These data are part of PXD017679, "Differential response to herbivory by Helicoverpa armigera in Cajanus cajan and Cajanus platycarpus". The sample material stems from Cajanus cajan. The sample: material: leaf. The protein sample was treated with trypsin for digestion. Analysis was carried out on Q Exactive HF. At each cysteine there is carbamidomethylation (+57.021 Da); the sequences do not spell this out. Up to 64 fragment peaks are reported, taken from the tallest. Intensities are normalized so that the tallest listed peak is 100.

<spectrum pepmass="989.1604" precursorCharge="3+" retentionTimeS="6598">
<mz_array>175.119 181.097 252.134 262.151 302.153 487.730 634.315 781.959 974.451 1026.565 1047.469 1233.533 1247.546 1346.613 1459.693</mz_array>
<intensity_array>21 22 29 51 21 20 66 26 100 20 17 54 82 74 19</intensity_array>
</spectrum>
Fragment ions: 175.119: y1 +R, 262.151: y2 +S, 634.315: y6, 974.451: y9 +PQD, 487.730: y9 2+, 1247.546: y12 +GSE, 302.153: b3 +AMV, 1026.565: b10
ID: AMVLQGAEILFYPTAIGSEPQDGSIDSR
Chance of being right: 0.90
Also possible: nothing close
PTMs: none | Formula: C130H205N33O44S | Calculated monoisotopic mass: 2964.4539 Da | Species: Cajanus cajan | Observed mass: 2964.459 Da | Stretches of unproven order: A1-V3, L4-L10, F11-I16, G17-E19, P20-D22, G23-D26